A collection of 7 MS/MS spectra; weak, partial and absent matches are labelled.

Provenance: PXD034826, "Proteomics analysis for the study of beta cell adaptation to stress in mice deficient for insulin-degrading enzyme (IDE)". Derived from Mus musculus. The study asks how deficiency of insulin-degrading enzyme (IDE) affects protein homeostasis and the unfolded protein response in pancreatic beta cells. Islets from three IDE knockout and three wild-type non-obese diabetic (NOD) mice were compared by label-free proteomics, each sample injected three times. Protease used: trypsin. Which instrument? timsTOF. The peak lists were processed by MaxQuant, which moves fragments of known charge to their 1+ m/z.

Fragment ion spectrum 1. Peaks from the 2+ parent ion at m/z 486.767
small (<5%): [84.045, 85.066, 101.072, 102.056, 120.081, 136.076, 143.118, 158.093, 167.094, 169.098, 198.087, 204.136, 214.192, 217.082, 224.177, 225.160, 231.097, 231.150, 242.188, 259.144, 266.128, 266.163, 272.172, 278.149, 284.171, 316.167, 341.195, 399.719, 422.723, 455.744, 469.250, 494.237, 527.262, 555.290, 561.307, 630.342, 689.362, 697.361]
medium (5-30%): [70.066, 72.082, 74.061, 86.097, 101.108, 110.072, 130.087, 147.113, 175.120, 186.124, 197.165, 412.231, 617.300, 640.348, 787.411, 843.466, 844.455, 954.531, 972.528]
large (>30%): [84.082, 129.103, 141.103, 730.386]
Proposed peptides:
  [Carbamidomethyl]-KFLDAGHK: 55%
  K[Carbamidomethyl]FLDAGHK: 20%
  something else: 25%
The site of the modification is ambiguous.
Fragment assignments for the first candidate: 84.082 is imm K-NH3, 86.097 is imm L/I, 101.108 is imm K, 110.072 is imm H, 120.081 is imm F, 129.103 is y1-H2O, 130.087 is y1-NH3, 147.113 is y1, 186.124 is b1, 266.163 is y2-H2O, 284.171 is y2, 316.167 is b2-NH3, 341.195 is y3, 412.231 is y4, 527.262 is y5, 561.307 is b4, 640.348 is y6, 689.362 is b6, 787.411 is y7, 972.528 is prec

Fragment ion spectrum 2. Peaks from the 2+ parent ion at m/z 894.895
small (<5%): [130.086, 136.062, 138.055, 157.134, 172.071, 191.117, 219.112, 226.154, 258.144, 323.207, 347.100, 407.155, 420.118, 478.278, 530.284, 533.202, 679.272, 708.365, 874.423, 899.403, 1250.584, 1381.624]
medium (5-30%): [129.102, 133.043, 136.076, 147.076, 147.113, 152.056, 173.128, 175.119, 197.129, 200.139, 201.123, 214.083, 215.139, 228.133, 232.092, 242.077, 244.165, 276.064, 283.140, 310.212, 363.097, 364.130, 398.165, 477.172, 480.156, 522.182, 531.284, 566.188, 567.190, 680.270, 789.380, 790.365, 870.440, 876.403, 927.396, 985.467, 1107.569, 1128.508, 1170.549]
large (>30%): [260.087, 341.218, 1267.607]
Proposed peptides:
  [Carbamidomethyl]-SDFDPGQDTYQHPPK: 70%
  something else: 30%
Fragment assignments: 129.102 is y1-H2O, 130.086 is y1-NH3, 136.076 is imm Y, 147.113 is y1, 226.154 is y2-H2O, 232.092 is a2, 242.077 is b2-H2O, 244.165 is y2, 260.087 is b2, 283.140 is int(PGQ), 323.207 is y3-H2O, 341.218 is y3, 398.165 is int(DPGQ), 407.155 is b3, 478.278 is y4, 522.182 is b4, 870.440 is y7, 985.467 is y8, 1170.549 is y10, 1250.584 is y11-NH3, 1267.607 is y11

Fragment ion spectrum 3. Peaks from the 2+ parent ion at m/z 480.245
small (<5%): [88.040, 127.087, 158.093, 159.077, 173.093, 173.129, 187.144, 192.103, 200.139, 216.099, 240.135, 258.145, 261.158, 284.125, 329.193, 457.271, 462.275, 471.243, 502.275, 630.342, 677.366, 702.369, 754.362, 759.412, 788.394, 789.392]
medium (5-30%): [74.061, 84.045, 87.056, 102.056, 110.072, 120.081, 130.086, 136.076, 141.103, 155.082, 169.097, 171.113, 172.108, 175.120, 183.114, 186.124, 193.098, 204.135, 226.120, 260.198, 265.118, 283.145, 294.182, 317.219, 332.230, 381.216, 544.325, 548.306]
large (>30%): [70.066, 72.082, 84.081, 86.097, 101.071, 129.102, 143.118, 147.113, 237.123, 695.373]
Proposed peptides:
  TYFTDK[Carbamidomethyl]K: 30%
  something else: 70%
Fragment assignments: 74.061 is a1, 84.081 is imm K-NH3, 88.040 is imm D, 120.081 is imm F, 129.102 is y1-H2O, 130.086 is y1-NH3, 136.076 is imm Y, 147.113 is y1, 237.123 is a2, 265.118 is b2, 332.230 is y2, 471.243 is prec-H2O^2+, 548.306 is y4, 677.366 is y5-H2O, 695.373 is y5

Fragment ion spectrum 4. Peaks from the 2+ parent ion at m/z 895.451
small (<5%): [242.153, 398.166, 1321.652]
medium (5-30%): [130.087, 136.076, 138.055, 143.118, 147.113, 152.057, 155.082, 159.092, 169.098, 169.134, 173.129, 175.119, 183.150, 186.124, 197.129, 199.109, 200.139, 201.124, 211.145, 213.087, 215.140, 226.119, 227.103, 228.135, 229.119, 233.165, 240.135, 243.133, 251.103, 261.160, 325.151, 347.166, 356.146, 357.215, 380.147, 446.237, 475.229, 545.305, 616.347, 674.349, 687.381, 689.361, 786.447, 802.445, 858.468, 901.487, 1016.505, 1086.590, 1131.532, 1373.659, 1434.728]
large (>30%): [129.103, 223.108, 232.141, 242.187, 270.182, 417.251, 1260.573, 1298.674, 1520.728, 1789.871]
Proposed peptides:
  [Carbamidomethyl]-VIFLEDDDVAAVVDGR: 65%
  something else: 35%
Fragment assignments: 129.103 is a1, 175.119 is y1, 215.140 is int(LE-CO), 232.141 is y2, 233.165 is int(IF-CO), 242.153 is int(VAA), 242.187 is a2, 243.133 is int(LE), 261.160 is int(IF), 270.182 is b2, 347.166 is y3, 417.251 is b3, 446.237 is y4, 545.305 is y5, 616.347 is y6, 687.381 is y7, 786.447 is y8, 1016.505 is y10, 1131.532 is y11, 1260.573 is y12, 1373.659 is y13, 1520.728 is y14

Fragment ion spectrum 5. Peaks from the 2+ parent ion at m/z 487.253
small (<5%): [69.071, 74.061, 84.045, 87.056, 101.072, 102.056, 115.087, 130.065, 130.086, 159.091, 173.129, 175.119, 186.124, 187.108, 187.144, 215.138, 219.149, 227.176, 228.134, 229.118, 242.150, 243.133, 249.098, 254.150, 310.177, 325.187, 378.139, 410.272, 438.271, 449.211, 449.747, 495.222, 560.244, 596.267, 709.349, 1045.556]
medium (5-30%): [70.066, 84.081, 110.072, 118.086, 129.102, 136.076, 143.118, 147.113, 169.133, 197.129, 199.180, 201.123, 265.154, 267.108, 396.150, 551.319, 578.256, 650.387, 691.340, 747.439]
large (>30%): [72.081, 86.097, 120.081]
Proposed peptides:
  EHEVTIFV: 99%
PTMs: none; Matched intensity: 62%; Cleavages seen: 6 of 7; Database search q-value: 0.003; Specificity: one end was not made by the enzyme
Fragment assignments: 72.081 is imm V, 74.061 is imm T, 84.045 is imm E-H2O, 86.097 is imm L/I, 102.056 is a1, 110.072 is imm H, 118.086 is y1, 120.081 is imm F, 173.129 is int(VT-CO), 187.144 is int(TI-CO), 197.129 is int(TI-H2O), 201.123 is int(VT), 215.138 is int(TI), 229.118 is int(EV), 249.098 is b2-H2O, 265.154 is y2, 267.108 is b2, 378.139 is b3-H2O, 396.150 is b3, 495.222 is b4, 578.256 is b5-H2O, 596.267 is b5, 691.340 is b6-H2O, 709.349 is b6

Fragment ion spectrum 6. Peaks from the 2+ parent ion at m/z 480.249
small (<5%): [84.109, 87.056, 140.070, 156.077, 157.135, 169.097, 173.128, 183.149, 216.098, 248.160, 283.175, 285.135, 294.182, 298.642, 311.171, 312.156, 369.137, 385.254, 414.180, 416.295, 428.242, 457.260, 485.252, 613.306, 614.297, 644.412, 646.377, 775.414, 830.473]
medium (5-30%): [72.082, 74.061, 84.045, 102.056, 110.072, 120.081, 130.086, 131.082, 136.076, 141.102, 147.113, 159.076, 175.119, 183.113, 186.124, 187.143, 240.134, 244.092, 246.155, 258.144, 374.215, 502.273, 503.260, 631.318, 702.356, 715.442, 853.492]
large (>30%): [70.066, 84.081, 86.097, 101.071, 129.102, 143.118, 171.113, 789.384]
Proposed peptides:
  GLSAQ[Deamidated]QQAR: 50%
  GLSAQQ[Deamidated]QAR: 50%
The site of the modification is ambiguous.
Fragment assignments for the first candidate: 84.045 is imm Q-NH3, 86.097 is imm L/I, 101.071 is imm Q, 131.082 is int(SA-CO), 143.118 is a2, 159.076 is int(SA), 171.113 is b2, 175.119 is y1, 240.134 is b3-H2O, 246.155 is y2, 258.144 is b3, 311.171 is b4-H2O, 374.215 is y3, 485.252 is y4-NH3, 502.273 is y4, 614.297 is y5-NH3, 631.318 is y5, 702.356 is y6, 789.384 is y7

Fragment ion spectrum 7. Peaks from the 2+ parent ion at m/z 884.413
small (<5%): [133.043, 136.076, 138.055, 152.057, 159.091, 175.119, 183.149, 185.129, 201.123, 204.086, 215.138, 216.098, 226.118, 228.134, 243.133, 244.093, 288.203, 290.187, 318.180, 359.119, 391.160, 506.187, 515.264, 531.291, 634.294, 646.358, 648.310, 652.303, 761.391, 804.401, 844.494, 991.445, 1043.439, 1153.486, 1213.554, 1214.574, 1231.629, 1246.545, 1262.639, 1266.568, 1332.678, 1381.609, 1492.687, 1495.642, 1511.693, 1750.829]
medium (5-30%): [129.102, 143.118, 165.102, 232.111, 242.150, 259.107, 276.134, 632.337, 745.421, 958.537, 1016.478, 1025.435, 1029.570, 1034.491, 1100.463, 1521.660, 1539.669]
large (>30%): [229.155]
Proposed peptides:
  FQDDPDGLHQLDGTPL: 99%
PTMs: none; Matched intensity: 49%; Cleavages seen: 8 of 15; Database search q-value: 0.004; Specificity: one end was not made by the enzyme
Fragment assignments: 216.098 is int(QD-CO), 229.155 is y2, 242.150 is int(QL), 244.093 is int(QD), 259.107 is b2-NH3, 276.134 is b2, 359.119 is int(QDD), 391.160 is b3, 506.187 is b4, 648.310 is int(PDGLHQ), 1025.435 is b9, 1153.486 is b10, 1262.639 is y12, 1266.568 is b11, 1381.609 is b12, 1492.687 is y14, 1521.660 is b14-H2O, 1539.669 is b14